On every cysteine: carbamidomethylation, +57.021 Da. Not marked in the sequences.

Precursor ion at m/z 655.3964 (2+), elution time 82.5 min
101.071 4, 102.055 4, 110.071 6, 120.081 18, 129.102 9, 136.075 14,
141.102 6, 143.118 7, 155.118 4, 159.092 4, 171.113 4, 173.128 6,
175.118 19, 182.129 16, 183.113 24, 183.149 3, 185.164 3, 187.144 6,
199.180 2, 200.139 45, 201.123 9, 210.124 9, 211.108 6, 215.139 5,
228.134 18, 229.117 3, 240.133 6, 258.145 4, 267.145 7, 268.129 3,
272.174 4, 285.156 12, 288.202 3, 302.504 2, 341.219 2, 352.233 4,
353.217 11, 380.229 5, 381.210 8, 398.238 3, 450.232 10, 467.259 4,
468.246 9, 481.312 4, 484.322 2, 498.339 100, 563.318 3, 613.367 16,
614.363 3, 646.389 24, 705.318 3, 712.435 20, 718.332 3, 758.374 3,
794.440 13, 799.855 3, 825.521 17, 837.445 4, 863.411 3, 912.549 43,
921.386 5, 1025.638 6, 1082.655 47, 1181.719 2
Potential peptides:
1. QVGLSLVDPLLR, probability 0.99
Modified residues: none; Monoisotopic mass: 1308.7765 Da; Explained intensity: 75%; Observed mass: 1308.778 Da
Peaks accounted for:
101.071 4 [a1], 102.055 4 [?], 110.071 6 [?], 120.081 18 [?], 129.102 9 [?], 136.075 14 [?],
141.102 6 [?], 143.118 7 [internal GL-CO], 155.118 4 [?], 159.092 4 [?], 171.113 4 [internal GL], 173.128 6 [internal LS-CO],
175.118 19 [y1], 182.129 16 [?], 183.113 24 [internal LS-H2O], 183.149 3 [?], 185.164 3 [?], 187.144 6 [?],
199.180 2 [?], 200.139 45 [a2], 201.123 9 [internal LS], 210.124 9 [b2-H2O], 211.108 6 [b2-NH3], 215.139 5 [?],
228.134 18 [b2], 229.117 3 [?], 240.133 6 [internal GLS-H2O], 258.145 4 [internal GLS], 267.145 7 [b3-H2O], 268.129 3 [b3-NH3],
272.174 4 [?], 285.156 12 [b3], 288.202 3 [y2], 302.504 2 [?], 341.219 2 [?], 352.233 4 [?],
353.217 11 [?], 380.229 5 [b4-H2O], 381.210 8 [b4-NH3], 398.238 3 [b4], 450.232 10 [?], 467.259 4 [b5-H2O],
468.246 9 [b5-NH3], 481.312 4 [y4-NH3], 484.322 2 [?], 498.339 100 [y4], 563.318 3 [?], 613.367 16 [y5],
614.363 3 [?], 646.389 24 [p-H2O^2], 705.318 3 [?], 712.435 20 [y6], 718.332 3 [?], 758.374 3 [?],
794.440 13 [b8-H2O], 799.855 3 [?], 825.521 17 [y7], 837.445 4 [?], 863.411 3 [?], 912.549 43 [y8],
921.386 5 [?], 1025.638 6 [y9], 1082.655 47 [y10], 1181.719 2 [y11]

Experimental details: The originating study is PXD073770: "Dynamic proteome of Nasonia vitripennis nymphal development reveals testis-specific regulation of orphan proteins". This one is from Nasonia vitripennis. For digestion, trypsin was used. The data come from Q Exactive HF.